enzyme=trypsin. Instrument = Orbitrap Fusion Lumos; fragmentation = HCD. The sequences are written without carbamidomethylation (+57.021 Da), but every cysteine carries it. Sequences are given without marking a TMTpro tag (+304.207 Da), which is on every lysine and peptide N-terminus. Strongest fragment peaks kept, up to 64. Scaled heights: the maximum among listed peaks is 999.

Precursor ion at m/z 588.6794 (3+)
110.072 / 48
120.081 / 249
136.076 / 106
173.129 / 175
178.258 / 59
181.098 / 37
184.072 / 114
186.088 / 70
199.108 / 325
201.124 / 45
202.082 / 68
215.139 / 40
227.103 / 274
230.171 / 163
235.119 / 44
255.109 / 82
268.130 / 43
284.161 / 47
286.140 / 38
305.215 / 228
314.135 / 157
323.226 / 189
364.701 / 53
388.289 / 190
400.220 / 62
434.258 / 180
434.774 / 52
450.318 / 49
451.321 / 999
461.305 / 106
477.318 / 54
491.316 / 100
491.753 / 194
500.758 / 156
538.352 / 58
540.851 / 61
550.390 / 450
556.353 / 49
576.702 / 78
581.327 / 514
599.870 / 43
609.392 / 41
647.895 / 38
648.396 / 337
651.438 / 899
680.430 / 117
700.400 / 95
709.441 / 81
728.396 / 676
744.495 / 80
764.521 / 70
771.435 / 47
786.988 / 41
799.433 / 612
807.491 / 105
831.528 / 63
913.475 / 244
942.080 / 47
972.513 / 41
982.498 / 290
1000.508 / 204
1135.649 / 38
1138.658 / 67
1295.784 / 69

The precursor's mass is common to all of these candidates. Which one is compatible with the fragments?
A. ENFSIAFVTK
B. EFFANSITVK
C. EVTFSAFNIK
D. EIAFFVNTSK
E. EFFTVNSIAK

B, that is, EFFANSITVK.

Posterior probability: 99%
Assignments: y1 451.321, y2 550.390, y3 651.438, y4 764.521, b1 434.258, b2 581.327, b3 728.396, b4 799.433, b5 913.475, b6 1000.508, b6-H2O 982.498, a3 700.400, a4 771.435, a6 972.513, int. SI-CO 173.129, int. NS-H2O 184.072, int. AN 186.088, int. SI 201.124, int. NS 202.082, int. IT 215.139, immonium F 120.081, intact tag 305.215